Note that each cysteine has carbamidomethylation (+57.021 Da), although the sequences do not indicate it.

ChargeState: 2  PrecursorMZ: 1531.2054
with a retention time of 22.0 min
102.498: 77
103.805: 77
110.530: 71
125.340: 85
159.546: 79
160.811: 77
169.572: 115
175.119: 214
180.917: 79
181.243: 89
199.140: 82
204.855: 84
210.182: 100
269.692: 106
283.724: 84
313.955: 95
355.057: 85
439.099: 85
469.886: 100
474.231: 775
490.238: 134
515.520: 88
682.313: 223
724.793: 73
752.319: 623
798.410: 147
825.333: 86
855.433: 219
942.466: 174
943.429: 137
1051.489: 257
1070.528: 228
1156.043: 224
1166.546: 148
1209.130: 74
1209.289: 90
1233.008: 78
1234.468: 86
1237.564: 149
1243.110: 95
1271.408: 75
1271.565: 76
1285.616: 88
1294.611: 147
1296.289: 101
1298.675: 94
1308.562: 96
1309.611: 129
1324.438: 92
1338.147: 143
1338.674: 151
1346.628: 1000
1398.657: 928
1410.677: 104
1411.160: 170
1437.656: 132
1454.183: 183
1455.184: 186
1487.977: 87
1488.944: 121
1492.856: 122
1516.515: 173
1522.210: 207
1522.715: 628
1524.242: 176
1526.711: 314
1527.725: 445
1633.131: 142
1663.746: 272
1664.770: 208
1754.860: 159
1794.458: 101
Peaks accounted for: {"y1": 175.12, "y4": 474.23, "y8": 798.41, "y9": 855.43, "y10": 942.47, "y12": 1070.53, "y15": 1285.62, "y16": 1398.66, "y18": 1526.71, "y31²⁺": 1346.63, "y33²⁺": 1410.68, "y34²⁺": 1454.18, "b9": 752.32, "b12": 1051.49, "b14": 1237.56, "b15": 1308.56, "b20": 1663.75, "b32²⁺": 1294.61, "parent-H2O²⁺": 1522.21, "parent-NH3²⁺": 1522.72, "y18 M+1": 1527.73}
Candidate sequences:
1. GPSGAP[Oxidation]GPDGNKGEAGAVGAP[Oxidation]GSAGASGPGGLP[Oxidation]GER (0.35)
Observed mass: 3060.396 Da

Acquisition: Sample origin: Mus musculus. Sample details: material: extracellular matrix deposited by neonatal dermal fibroblasts; genotype: wild type; extract: decellularized matrix, urea solubilized, deglycosylated, Lys-C/trypsin digest. Digested with trypsin. Spectra from LTQ Orbitrap Velos.